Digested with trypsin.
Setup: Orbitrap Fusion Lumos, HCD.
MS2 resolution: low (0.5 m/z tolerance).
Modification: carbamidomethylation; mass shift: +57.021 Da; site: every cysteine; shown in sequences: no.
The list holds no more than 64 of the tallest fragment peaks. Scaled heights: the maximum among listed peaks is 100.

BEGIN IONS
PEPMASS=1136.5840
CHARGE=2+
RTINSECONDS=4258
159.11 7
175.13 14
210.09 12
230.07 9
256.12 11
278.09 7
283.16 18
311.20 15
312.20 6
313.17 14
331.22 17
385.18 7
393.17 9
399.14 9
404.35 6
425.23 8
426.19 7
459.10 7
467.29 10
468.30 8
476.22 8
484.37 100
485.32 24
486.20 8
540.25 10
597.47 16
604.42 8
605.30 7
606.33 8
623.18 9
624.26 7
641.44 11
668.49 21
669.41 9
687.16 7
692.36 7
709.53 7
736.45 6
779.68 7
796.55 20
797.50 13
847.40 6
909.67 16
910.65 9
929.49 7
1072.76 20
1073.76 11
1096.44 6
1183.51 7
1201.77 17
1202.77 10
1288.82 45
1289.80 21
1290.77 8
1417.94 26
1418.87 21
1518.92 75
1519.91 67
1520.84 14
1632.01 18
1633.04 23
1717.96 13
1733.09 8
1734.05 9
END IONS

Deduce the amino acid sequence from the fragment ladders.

The uncharged mass of the precursor at m/z 1136.5840 (2+) is 2271.153 Da.

y series, read from the C-terminus, starting from water plus a proton (19.018):
y1 175.13: +156.11 = R
y 484.37: +309.24 = residues not identified by this step
y 597.47: +113.10 = L/I
y 668.49: +71.02 = A
y 796.55: +128.06 = K/Q
y 909.67: +113.12 = L/I
y 1072.76: +163.09 = Y
y 1201.77: +129.01 = E
y 1288.82: +87.05 = S
y 1417.94: +129.12 = E
y 1518.92: +100.98 = T
y 1632.01: +113.09 = L/I
y 1733.09: +101.08 = T
The last y ion falls 539.07 short of MH+, which corresponds to residues not identified by this step

b series from the N-terminal end, starting value H+ (1.007):
b2 311.20: +310.19 = perhaps F + Y, or M(+15.99) + Y (order unknown)
b3 425.23: +114.03 = N
b4 540.25: +115.02 = D
b5 641.44: +101.19 = T

Sequence with mass gaps: [310.19 Da]NDTLTESEYL(K/Q)AL[309.24 Da]R. Leu and Ile weigh the same, so both are written L.

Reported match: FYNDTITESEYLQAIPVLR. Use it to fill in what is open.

FY accounts for the 310.19 gap (calc. 310.132).
PVL accounts for the 309.24 gap (calc. 309.205).
The peptide's calculated mass is 2271.142 Da.

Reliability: firm, 99%
Matched peaks:
175.13 → y1
283.16 → a2
311.20 → b2
425.23 → b3
467.29 → y4-NH3
484.37 → y4
485.32 → y4+i
540.25 → b4
597.47 → y5
623.18 → b5-H2O
641.44 → b5
668.49 → y6
669.41 → y6+i
709.53 → y12²⁺
736.45 → b6-H2O
779.68 → y7-NH3
796.55 → y7
797.50 → y7+i
909.67 → y8
910.65 → y8+i
1072.76 → y9
1073.76 → y9+i
1183.51 → b10-NH3
1201.77 → y10
1202.77 → y10+i
1288.82 → y11
1289.80 → y11+i
1417.94 → y12
1418.87 → y12+i
1518.92 → y13
1519.91 → y13+i
1632.01 → y14
1733.09 → y15
1734.05 → y15+i